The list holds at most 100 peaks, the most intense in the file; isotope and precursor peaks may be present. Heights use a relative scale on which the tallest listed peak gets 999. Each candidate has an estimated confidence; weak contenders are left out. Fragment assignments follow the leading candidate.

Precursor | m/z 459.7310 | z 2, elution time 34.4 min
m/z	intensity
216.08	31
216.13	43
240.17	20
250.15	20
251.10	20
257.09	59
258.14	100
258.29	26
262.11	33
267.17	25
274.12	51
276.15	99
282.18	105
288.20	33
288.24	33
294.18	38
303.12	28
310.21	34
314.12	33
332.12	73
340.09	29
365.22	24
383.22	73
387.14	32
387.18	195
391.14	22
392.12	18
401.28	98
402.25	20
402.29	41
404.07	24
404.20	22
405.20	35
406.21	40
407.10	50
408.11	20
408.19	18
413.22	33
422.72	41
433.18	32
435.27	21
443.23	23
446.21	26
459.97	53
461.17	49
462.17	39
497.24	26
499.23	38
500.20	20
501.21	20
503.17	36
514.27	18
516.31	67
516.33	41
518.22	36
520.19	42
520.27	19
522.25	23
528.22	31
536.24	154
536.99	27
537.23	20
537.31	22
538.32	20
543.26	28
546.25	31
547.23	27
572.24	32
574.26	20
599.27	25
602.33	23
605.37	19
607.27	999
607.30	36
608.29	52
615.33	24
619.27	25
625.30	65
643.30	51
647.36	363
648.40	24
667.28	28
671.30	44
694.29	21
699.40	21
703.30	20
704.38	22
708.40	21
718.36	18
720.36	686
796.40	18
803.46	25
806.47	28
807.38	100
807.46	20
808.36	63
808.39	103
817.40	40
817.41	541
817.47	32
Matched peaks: 276.15 (y2), 405.20 (y3), 536.24 (y4), 607.27 (y5), 720.36 (y6), 817.41 (y7), 514.27 (b5), 643.30 (b6), 258.14 (y2-H2O), 387.18 (y3-H2O), 518.22 (y4-H2O), 294.18 (b3-H2O), 365.22 (b4-H2O), 625.30 (b6-H2O), 282.18 (int. PIA), 461.17 (int. AMEE), 671.30 (int. PIAMEE)
ID: TPIAMEEK
How sure: 0.99
Modifications: none | Monoisotopic mass: 917.4528 Da | Error: -5.8 ppm | Intensity explained: 51% | Bonds covered: 6 of 7 | Termini: one end was not made by the enzyme | Stretches of unproven order: E7-K8

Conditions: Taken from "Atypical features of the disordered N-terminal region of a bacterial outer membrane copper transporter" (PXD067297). In terms of species, the sample is from Caulobacter vibrioides NA1000. Conditions of this sample: strain: NA1000; medium: PYE. Digestion protease: trypsin. The mass spectrometer was timsTOF Pro.